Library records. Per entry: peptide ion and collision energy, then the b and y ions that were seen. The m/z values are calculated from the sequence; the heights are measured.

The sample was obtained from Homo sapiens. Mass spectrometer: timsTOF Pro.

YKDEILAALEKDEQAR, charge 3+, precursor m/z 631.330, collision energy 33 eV
> Masse 292.17 Int. 42 "b2+"
> Masse 373.69 Int. 52 "y6++"
> Masse 374.21 Int. 49 "y3+"
> Masse 407.19 Int. 75 "b3+"
> Masse 438.21 Int. 55 "y7++"
> Masse 494.76 Int. 62 "y8++"
> Masse 503.26 Int. 97 "y4+"
> Masse 509.28 Int. 15 "b9++"
> Masse 530.28 Int. 34 "y9++"
> Masse 536.24 Int. 27 "b4+"
> Masse 565.79 Int. 75 "y10++"
> Masse 618.28 Int. 100 "y5+"
> Masse 622.34 Int. 73 "y11++"
> Masse 649.32 Int. 44 "b5+"
> Masse 678.88 Int. 44 "y12++"
> Masse 743.40 Int. 34 "y13++"
> Masse 746.38 Int. 89 "y6+"
> Masse 762.40 Int. 29 "b6+"
> Masse 800.91 Int. 52 "y14++"
> Masse 833.44 Int. 42 "b7+"
> Masse 859.44 Int. 37 "b15++"
> Masse 864.96 Int. 50 "y15++"
> Masse 875.42 Int. 69 "y7+"
> Masse 904.48 Int. 45 "b8+"
> Masse 988.51 Int. 56 "y8+"
> Masse 1017.56 Int. 17 "b9+"
> Masse 1059.54 Int. 46 "y9+"
> Masse 1130.58 Int. 16 "y10+"
> Masse 1243.66 Int. 15 "y11+"

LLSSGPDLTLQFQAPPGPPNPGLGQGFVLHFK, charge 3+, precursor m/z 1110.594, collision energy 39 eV
> Masse 314.21 Int. 62 "b3+"
> Masse 401.24 Int. 38 "b4+"
> Masse 431.24 Int. 35 "y3+"
> Masse 458.26 Int. 62 "b5+"
> Masse 544.32 Int. 89 "y4+"
> Masse 555.31 Int. 46 "b6+"
> Masse 643.39 Int. 35 "y5+"
> Masse 650.36 Int. 66 "y12++"
> Masse 670.34 Int. 62 "b7+"
> Masse 783.42 Int. 40 "b8+"
> Masse 804.44 Int. 59 "y15++"
> Masse 832.95 Int. 27 "y16++"
> Masse 881.48 Int. 59 "y17++"
> Masse 884.47 Int. 11 "b9+"
> Masse 930.00 Int. 100 "y18++"
> Masse 965.52 Int. 65 "y19++"
> Masse 997.56 Int. 20 "b10+"
> Masse 1032.56 Int. 45 "y9+"
> Masse 1103.08 Int. 41 "y21++"
> Masse 1125.61 Int. 11 "b11+"
> Masse 1145.65 Int. 45 "y10+"
> Masse 1167.11 Int. 63 "y22++"
> Masse 1223.66 Int. 11 "y23++"
> Masse 1274.18 Int. 66 "y24++"
> Masse 1330.72 Int. 57 "y25++"
> Masse 1400.74 Int. 11 "b13+"
> Masse 1436.76 Int. 57 "y27++"
> Masse 1465.27 Int. 31 "y28++"
> Masse 1510.82 Int. 10 "y14+"
> Masse 1607.87 Int. 46 "y15+"

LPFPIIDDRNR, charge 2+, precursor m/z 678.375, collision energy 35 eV
> Masse 289.16 Int. 75 "y2+"
> Masse 358.21 Int. 42 "b3+"
> Masse 445.26 Int. 100 "y3+"
> Masse 455.27 Int. 64 "b4+"
> Masse 560.29 Int. 82 "y4+"
> Masse 568.35 Int. 40 "b5+"
> Masse 675.32 Int. 86 "y5+"
> Masse 681.43 Int. 89 "b6+"
> Masse 788.40 Int. 55 "y6+"
> Masse 796.46 Int. 27 "b7+"
> Masse 901.48 Int. 12 "y7+"
> Masse 911.49 Int. 21 "b8+"
> Masse 998.54 Int. 93 "y8+"
> Masse 1145.61 Int. 47 "y9+"
> Masse 1181.63 Int. 11 "b10+"

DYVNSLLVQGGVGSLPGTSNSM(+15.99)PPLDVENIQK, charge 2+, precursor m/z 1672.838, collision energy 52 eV
> Masse 275.17 Int. 74 "y2+"
> Masse 388.26 Int. 44 "y3+"
> Masse 492.21 Int. 58 "b4+"
> Masse 502.30 Int. 95 "y4+"
> Masse 579.24 Int. 57 "b5+"
> Masse 631.34 Int. 57 "y5+"
> Masse 692.32 Int. 78 "b6+"
> Masse 730.41 Int. 88 "y6+"
> Masse 805.41 Int. 54 "b7+"
> Masse 845.44 Int. 23 "y7+"
> Masse 904.48 Int. 61 "b8+"
> Masse 1032.54 Int. 54 "b9+"
> Masse 1055.57 Int. 12 "y9+"
> Masse 1089.56 Int. 11 "b10+"
> Masse 1146.58 Int. 59 "b11+"
> Masse 1152.63 Int. 71 "y10+"
> Masse 1245.65 Int. 100 "b12+"
> Masse 1299.66 Int. 59 "y11+"
> Masse 1302.67 Int. 23 "b13+"
> Masse 1386.69 Int. 48 "y12+"
> Masse 1389.70 Int. 12 "b14+"
> Masse 1500.74 Int. 36 "y13+"
> Masse 1502.78 Int. 88 "b15+"
> Masse 1587.77 Int. 51 "y14+"

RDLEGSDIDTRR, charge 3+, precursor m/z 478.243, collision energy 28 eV
> Masse 216.64 Int. 56 "y3++"
> Masse 272.14 Int. 49 "b2+"
> Masse 274.15 Int. 74 "y4++"
> Masse 329.66 Int. 9 "b6++"
> Masse 330.69 Int. 65 "y5++"
> Masse 460.23 Int. 100 "y8++"
> Masse 514.26 Int. 70 "b4+"
> Masse 524.75 Int. 67 "y9++"
> Masse 547.29 Int. 10 "y4+"
> Masse 571.28 Int. 35 "b5+"
> Masse 581.30 Int. 71 "y10++"
> Masse 638.81 Int. 70 "y11++"
> Masse 658.32 Int. 80 "b6+"
> Masse 773.34 Int. 50 "b7+"
> Masse 862.44 Int. 20 "y7+"
> Masse 1001.45 Int. 33 "b9+"

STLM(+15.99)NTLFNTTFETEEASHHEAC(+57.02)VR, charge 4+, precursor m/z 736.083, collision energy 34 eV
> Masse 302.17 Int. 24 "b3+"
> Masse 386.18 Int. 40 "y6++"
> Masse 434.22 Int. 40 "y3+"
> Masse 449.21 Int. 47 "b4+"
> Masse 454.71 Int. 64 "y7++"
> Masse 498.23 Int. 70 "y8++"
> Masse 505.26 Int. 30 "y4+"
> Masse 533.75 Int. 42 "y9++"
> Masse 563.25 Int. 45 "b5+"
> Masse 598.27 Int. 61 "y10++"
> Masse 634.30 Int. 67 "y5+"
> Masse 662.79 Int. 36 "y11++"
> Masse 664.30 Int. 15 "b6+"
> Masse 713.31 Int. 33 "y12++"
> Masse 771.36 Int. 36 "y6+"
> Masse 777.38 Int. 39 "b7+"
> Masse 777.83 Int. 46 "y13++"
> Masse 851.37 Int. 100 "y14++"
> Masse 901.89 Int. 62 "y15++"
> Masse 908.42 Int. 24 "y7+"
> Masse 952.42 Int. 43 "y16++"
> Masse 995.45 Int. 28 "y8+"
> Masse 1009.44 Int. 47 "y17++"
> Masse 1066.48 Int. 25 "y9+"
> Masse 1082.97 Int. 35 "y18++"
> Masse 1195.53 Int. 8 "y10+"
> Masse 1425.62 Int. 16 "y12+"

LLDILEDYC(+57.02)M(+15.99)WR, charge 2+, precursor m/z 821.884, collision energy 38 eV
> Masse 227.18 Int. 18 "b2+"
> Masse 342.20 Int. 100 "b3+"
> Masse 361.20 Int. 12 "y2+"
> Masse 455.29 Int. 27 "b4+"
> Masse 508.23 Int. 11 "y3+"
> Masse 568.37 Int. 8 "b5+"
> Masse 668.26 Int. 17 "y4+"
> Masse 697.41 Int. 12 "b6+"
> Masse 812.44 Int. 9 "b7+"
> Masse 831.33 Int. 18 "y5+"
> Masse 946.35 Int. 19 "y6+"
> Masse 975.50 Int. 8 "b8+"
> Masse 1075.40 Int. 17 "y7+"
> Masse 1188.48 Int. 8 "y8+"
> Masse 1301.57 Int. 9 "y9+"
> Masse 1416.59 Int. 7 "y10+"

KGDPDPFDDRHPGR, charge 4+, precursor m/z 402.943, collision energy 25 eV
> Masse 301.15 Int. 87 "b3+"
> Masse 311.68 Int. 100 "y5++"
> Masse 329.19 Int. 63 "y3+"
> Masse 369.19 Int. 88 "y6++"
> Masse 398.20 Int. 57 "b4+"
> Masse 426.71 Int. 72 "y7++"
> Masse 466.25 Int. 43 "y4+"
> Masse 500.24 Int. 51 "y8++"
> Masse 513.23 Int. 86 "b5+"
> Masse 548.77 Int. 68 "y9++"

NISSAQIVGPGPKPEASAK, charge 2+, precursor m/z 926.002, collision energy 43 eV
> Masse 228.13 Int. 56 "b2+"
> Masse 305.18 Int. 46 "y3+"
> Masse 315.17 Int. 56 "b3+"
> Masse 376.22 Int. 55 "y4+"
> Masse 402.20 Int. 42 "b4+"
> Masse 473.24 Int. 67 "b5+"
> Masse 601.29 Int. 57 "b6+"
> Masse 602.31 Int. 51 "y6+"
> Masse 714.38 Int. 79 "b7+"
> Masse 813.45 Int. 49 "b8+"
> Masse 827.46 Int. 64 "y8+"
> Masse 870.47 Int. 100 "b9+"
> Masse 884.48 Int. 45 "y9+"
> Masse 981.54 Int. 57 "y10+"
> Masse 1038.56 Int. 99 "y11+"
> Masse 1137.63 Int. 13 "y12+"
> Masse 1249.69 Int. 81 "b13+"
> Masse 1250.71 Int. 55 "y13+"
> Masse 1378.77 Int. 92 "y14+"
> Masse 1449.81 Int. 58 "y15+"
> Masse 1536.84 Int. 76 "y16+"
> Masse 1623.87 Int. 26 "y17+"

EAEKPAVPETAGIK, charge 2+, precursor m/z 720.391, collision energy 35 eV
> Masse 317.22 Int. 32 "y3+"
> Masse 330.13 Int. 28 "b3+"
> Masse 388.26 Int. 25 "y4+"
> Masse 458.22 Int. 28 "b4+"
> Masse 489.30 Int. 37 "y5+"
> Masse 555.28 Int. 37 "b5+"
> Masse 618.35 Int. 21 "y6+"
> Masse 626.31 Int. 30 "b6+"
> Masse 715.40 Int. 100 "y7+"
> Masse 725.38 Int. 36 "b7+"
> Masse 814.47 Int. 5 "y8+"
> Masse 885.50 Int. 37 "y9+"
> Masse 951.48 Int. 22 "b9+"
> Masse 982.56 Int. 79 "y10+"
> Masse 1110.65 Int. 25 "y11+"
> Masse 1180.58 Int. 29 "b12+"
> Masse 1293.67 Int. 14 "b13+"

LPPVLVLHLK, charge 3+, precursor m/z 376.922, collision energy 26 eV
> Masse 260.20 Int. 71 "y2+"
> Masse 308.20 Int. 45 "b3+"
> Masse 361.75 Int. 58 "y6++"
> Masse 397.26 Int. 100 "y3+"
> Masse 407.27 Int. 63 "b4+"
> Masse 459.81 Int. 38 "y8++"
> Masse 510.34 Int. 38 "y4+"
> Masse 520.35 Int. 31 "b5+"
> Masse 609.41 Int. 23 "y5+"
> Masse 619.42 Int. 33 "b6+"
> Masse 722.49 Int. 51 "y6+"
> Masse 821.56 Int. 36 "y7+"
> Masse 918.61 Int. 40 "y8+"